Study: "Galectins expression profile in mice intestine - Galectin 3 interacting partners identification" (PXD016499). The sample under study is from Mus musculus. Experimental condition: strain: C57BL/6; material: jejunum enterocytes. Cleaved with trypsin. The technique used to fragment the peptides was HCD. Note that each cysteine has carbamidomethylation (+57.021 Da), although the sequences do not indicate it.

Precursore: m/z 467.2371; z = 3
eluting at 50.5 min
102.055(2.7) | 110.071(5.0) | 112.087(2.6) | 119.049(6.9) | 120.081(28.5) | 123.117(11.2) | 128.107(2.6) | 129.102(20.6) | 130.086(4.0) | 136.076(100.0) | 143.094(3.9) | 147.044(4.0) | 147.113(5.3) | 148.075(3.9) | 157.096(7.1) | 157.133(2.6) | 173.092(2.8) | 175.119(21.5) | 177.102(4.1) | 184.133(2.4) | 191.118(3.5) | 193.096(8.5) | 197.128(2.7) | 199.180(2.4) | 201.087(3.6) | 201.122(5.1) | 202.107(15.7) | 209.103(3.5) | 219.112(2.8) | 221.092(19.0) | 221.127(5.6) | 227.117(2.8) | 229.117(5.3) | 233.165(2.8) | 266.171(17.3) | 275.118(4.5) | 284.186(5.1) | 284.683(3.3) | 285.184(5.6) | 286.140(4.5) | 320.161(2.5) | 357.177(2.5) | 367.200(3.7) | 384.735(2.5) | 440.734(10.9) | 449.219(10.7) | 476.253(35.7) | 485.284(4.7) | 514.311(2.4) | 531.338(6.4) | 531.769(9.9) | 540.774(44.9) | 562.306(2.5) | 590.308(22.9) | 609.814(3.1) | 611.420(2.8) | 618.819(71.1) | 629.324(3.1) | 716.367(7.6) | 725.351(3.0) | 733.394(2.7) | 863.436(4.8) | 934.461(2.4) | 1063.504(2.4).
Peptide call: YGVEAFSDSLRR
Confidence in the match: very strong
Lower-ranked matches: none in contention
Modified residues: none
Molecular formula: C61H94N18O20
Precursor mass error: +0.2 ppm
Cleavages seen: 8 of 11
Order not fixed by the main ion series: S7-D8, S9-R11
Explained peaks: 136.076: imm. Y; 618.819: y11++; 540.774: y9++; 476.253: y8++; 120.081: imm. F; 590.308: y10++; 175.119: y1; 129.102: internal GV-CO; 221.092: b2; 266.171: y4++; 440.734: y7++; 531.769: y9-H2O++; 193.096: a2; 716.367: y6-NH3; 157.096: internal GV; 531.338: y4; 229.117: internal VE; 201.122: internal SL; 863.436: y7-NH3; 286.140: internal GVE; 367.200: y6++; 201.087: internal EA; 191.118: internal AF-CO; 609.814: y11-H2O++; 219.112: internal AF; 173.092: internal EA-CO; 733.394: y6; 102.055: imm. E; 112.087: imm. R-NH3; 320.161: b3; 357.177: internal GVEA; 514.311: y4-NH3